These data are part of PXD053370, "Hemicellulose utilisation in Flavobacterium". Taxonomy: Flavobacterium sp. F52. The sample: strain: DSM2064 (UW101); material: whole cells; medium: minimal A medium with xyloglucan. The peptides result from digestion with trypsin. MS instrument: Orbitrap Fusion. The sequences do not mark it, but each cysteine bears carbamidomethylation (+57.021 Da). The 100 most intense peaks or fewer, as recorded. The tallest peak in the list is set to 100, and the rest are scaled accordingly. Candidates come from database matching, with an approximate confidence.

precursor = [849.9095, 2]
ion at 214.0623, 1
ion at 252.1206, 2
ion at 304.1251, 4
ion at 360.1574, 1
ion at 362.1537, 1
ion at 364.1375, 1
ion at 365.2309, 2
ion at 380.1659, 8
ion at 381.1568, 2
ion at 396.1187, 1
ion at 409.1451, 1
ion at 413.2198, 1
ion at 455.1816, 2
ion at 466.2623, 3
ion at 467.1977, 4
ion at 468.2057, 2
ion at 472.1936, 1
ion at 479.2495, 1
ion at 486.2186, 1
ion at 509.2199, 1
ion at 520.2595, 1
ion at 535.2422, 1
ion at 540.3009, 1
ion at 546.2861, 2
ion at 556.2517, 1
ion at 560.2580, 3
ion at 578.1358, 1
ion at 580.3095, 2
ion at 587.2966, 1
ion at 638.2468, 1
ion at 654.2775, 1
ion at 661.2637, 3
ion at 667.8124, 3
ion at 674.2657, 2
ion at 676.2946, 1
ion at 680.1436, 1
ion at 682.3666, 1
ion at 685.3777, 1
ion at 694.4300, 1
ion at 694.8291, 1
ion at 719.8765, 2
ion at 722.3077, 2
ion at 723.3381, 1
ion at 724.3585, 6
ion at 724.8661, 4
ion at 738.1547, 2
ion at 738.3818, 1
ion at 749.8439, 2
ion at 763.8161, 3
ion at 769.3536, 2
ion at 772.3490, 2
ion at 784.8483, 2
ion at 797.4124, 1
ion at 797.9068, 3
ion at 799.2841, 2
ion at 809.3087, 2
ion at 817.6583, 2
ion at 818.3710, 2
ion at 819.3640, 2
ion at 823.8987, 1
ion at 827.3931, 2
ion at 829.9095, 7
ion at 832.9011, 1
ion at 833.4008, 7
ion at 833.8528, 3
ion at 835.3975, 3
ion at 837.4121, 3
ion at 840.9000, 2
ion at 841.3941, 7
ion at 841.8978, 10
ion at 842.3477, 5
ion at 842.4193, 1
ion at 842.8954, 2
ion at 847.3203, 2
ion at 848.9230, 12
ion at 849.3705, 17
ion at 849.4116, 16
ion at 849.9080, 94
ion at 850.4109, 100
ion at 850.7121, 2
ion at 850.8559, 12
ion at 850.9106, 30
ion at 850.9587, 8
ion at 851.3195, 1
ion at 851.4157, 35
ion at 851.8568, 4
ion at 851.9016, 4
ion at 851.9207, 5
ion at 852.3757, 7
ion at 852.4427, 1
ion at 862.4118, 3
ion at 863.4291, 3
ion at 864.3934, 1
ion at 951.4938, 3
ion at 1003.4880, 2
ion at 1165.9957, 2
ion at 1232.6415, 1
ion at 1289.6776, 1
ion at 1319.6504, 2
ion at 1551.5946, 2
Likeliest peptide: NHQSPGQLQENTAFK, probability 99%
Monoisotopic mass: 1697.8121 Da; Precursor mass error: -4.5 ppm; Intensity explained: 61%; Order not fixed by the main ion series: N1-H2, P5-L8, Q9-E10, A13-K15
Ions assigned:
mz,ion
850.4109,precursor^2 iso1
849.9080,precursor^2
851.4157,precursor^2 iso3
850.9106,precursor^2 iso2
841.8978,precursor-NH3^2 iso1
380.1659,b3
841.3941,precursor-NH3^2
724.3585,y13^2
467.1977,b4
724.8661,y13^2 iso1
862.4118,b8
837.4121,y7
667.8124,b12^2
466.2623,y4
560.2580,b10^2
1319.6504,y12
468.2057,b4 iso1
840.9000,precursor-H2O^2
580.3095,y5
362.1537,b3-H2O